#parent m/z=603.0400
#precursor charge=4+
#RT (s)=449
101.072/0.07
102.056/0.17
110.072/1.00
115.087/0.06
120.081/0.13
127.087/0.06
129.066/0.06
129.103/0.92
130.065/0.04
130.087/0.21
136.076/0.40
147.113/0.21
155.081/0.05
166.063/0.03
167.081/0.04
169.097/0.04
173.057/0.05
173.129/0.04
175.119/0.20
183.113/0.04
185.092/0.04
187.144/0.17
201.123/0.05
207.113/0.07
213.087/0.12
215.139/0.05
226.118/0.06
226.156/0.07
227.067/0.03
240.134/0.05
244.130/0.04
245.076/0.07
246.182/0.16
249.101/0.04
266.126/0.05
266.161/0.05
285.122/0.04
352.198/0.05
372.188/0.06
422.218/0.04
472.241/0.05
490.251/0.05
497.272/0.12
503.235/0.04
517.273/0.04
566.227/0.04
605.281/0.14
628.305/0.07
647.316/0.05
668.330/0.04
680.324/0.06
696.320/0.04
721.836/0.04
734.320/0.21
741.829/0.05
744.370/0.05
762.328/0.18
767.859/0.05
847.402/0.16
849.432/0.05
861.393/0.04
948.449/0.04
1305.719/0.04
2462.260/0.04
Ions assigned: 147.113 = y1 +K, 246.182 = y2 +V, 490.251 = y4 +ED, 605.281 = y5 +D, 734.320 = y6 +E, 847.402 = y7 +I, 948.449 = y8 +T, 226.156 = b2 +KP, 497.272 = b5 +DGV, 680.324 = b13^2, 129.103 = y1-H2O, 130.087 = y1-NH3, 472.241 = y4-H2O, 240.134 = b5-H2O^2, 721.836 = b14-H2O^2, 102.056 = imm E
Candidate sequences:
- KPDGVKESTESSNTTIEDEDVK via the M+1 peak, good
Calculated monoisotopic mass: 2407.1238 Da | Share of listed intensity explained: 39% | Source protein: Calcium/calmodulin-dependent protein kinase type II subunit delta (CAMK2D, Q13557) | Species: Homo sapiens | Observed mass: 2408.131 Da (M+1 peak)

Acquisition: The sample material stems from Homo sapiens. Experimental condition: material: primary fibroblasts; treatment: interleukin 1-beta; extract: cytoplasmic fraction; method: Q Exactive, data-dependent, label-free. Protease used: trypsin. The data were collected using HCD fragmentation.